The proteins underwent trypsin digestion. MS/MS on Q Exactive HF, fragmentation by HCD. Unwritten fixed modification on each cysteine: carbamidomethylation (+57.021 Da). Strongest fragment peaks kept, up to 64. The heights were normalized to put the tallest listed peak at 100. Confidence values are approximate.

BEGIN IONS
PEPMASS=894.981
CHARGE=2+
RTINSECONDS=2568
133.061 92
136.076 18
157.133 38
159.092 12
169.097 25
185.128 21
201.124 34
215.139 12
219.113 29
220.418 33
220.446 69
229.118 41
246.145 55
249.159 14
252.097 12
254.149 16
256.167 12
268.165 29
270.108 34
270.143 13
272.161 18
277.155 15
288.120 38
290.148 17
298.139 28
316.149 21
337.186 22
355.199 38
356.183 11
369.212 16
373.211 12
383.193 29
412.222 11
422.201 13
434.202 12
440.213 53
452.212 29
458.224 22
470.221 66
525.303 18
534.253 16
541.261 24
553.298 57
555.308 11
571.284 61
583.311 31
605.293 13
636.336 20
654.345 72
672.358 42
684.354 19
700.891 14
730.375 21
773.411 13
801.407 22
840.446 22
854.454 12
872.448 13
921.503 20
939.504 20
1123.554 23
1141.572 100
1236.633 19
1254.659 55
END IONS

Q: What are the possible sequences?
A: EGTLGLTPAVSDLFAAIN
How sure: 90%
Could also be: none close

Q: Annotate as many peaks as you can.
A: 1141.572 = b12, 133.061 = y1, 654.345 = b7-H2O, 553.298 = b6-H2O, 246.145 = y2, 1254.659 = b13, 440.213 = b5-H2O, 672.358 = b7, 229.118 = y2-NH3, 355.199 = int. PAVS, 288.120 = b3, 157.133 = int. AI-CO, 270.108 = b3-H2O, 583.311 = int. PAVSDL, 383.193 = b4-H2O, 268.165 = int. PAV, 219.113 = int. FA, 298.139 = int. SDL-H2O, 169.097 = int. PA, 1123.554 = b12-H2O, 840.446 = b9, 458.224 = b5, 185.128 = int. AI, 316.149 = int. SDL, 921.503 = b10-H2O, 272.161 = int. GTL, 290.148 = int. FAA, 369.212 = int. GLTP, 254.149 = int. GTL-H2O, 270.143 = int. TPA, 256.167 = int. AAI, 215.139 = int. TL

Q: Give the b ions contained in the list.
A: b3, b5, b7, b9, b12 and b13.

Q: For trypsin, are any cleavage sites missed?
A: Zero.

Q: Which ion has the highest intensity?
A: m/z 1141.572 = b12; the first 12 residues (EGTLGLTPAVSD), charge 1+.

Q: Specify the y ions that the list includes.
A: y1 and y2.